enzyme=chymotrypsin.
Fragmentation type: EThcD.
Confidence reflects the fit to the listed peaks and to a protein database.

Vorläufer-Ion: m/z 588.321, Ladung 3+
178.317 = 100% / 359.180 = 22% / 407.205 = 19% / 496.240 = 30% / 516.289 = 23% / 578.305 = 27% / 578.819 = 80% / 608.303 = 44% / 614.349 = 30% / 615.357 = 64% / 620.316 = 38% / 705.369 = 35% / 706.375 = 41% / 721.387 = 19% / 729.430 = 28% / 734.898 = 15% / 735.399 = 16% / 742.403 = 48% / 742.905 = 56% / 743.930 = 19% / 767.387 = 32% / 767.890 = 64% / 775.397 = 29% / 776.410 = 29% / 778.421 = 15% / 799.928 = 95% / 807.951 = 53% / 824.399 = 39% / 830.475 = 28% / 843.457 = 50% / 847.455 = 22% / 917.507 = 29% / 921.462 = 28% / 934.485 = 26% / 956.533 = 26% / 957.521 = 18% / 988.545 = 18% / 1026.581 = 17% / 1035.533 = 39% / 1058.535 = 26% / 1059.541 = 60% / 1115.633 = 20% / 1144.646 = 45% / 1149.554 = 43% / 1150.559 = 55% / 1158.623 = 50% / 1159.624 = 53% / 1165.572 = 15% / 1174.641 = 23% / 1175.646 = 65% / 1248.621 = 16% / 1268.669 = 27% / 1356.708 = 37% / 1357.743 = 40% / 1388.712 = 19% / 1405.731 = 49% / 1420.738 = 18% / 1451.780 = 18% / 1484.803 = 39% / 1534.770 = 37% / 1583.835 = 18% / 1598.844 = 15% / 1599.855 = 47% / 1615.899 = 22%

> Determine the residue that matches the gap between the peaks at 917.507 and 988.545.
Observed difference: 71.038. Matching residue: alanine (A). Residue mass: 71.037.

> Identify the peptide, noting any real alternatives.
FVLTPPGTSARNVKEF - 0.99

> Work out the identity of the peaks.
407.205  z3+
620.316  z5+
729.430  c7+
776.410  z6+
799.928  y15-NH3++
807.951  c15++
830.475  c8+
847.455  z7+
917.507  c9+
934.485  z8+
988.545  c10+
1035.533  z9+
1144.646  c11+
1388.712  z13+H+
1598.844  y15-NH3+
1599.855  z15+

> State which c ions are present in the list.
c7, c8, c9, c10, c11 and c15.